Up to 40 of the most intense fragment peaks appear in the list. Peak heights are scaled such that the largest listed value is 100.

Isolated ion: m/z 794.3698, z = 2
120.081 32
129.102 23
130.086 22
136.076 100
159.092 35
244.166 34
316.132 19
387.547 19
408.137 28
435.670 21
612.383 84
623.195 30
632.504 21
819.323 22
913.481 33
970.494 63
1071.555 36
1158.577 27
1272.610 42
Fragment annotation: 612.383 = y5; 913.481 = y8; 970.494 = y9; 1071.555 = y10; 1158.577 = y11; 1272.610 = y12; 316.132 = b2; 159.092 = W immonium
Candidates: {"WENSTGGEDPVQIR": 0.90}
Explained intensity: 49%
Bonds covered: 6 of 13
Order taken from the database: W1-E2, G7-D9, P10-R14

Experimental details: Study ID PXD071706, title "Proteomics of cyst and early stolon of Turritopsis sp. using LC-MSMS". The sample: organism: Turritopsis sp; material: early stolon; treatment: mechanical injury. For digestion, trypsin was used. Instrument used: LTQ Orbitrap. Fragmentation used: HCD.